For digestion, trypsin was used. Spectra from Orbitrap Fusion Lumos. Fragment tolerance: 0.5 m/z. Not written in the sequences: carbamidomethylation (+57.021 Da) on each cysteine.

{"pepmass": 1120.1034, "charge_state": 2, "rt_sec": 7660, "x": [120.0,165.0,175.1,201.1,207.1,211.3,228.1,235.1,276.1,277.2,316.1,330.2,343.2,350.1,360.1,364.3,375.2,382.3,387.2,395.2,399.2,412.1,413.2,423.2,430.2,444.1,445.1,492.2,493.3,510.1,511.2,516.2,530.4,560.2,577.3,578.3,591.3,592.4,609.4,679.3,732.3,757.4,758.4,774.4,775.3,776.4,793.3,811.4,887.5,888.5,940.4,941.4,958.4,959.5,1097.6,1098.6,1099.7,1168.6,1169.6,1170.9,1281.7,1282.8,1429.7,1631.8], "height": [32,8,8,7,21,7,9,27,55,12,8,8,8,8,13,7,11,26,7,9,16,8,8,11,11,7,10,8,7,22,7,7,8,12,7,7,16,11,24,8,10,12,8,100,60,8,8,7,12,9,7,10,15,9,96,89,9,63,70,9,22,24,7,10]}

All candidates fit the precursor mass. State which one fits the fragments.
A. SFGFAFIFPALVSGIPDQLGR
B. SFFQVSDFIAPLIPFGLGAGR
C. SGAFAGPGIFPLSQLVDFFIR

Answer: B (SFFQVSDFIAPLIPFGLGAGR). Number of matched b and y ions: 4 for A, 14 for B and 2 for C.

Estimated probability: 99%
Peak annotations: 120.0 is imm. F | 175.1 is y1 | 207.1 is a2 | 235.1 is b2 | 343.2 is y4-NH3 | 360.1 is y4 | 364.3 is b3-H2O | 382.3 is b3 | 492.2 is b4-H2O | 510.1 is b4 | 511.2 is b4 M+1 | 530.4 is y6 | 591.3 is b5-H2O | 609.4 is b5 | 679.3 is b6-NH3 | 757.4 is y8-NH3 | 774.4 is y8 | 775.3 is y8 M+1 | 793.3 is b7-H2O | 811.4 is b7 | 887.5 is y9 | 940.4 is b8-H2O | 941.4 is b8-NH3 | 958.4 is b8 | 959.5 is b8 M+1 | 1097.6 is y11 | 1168.6 is y12 | 1281.7 is y13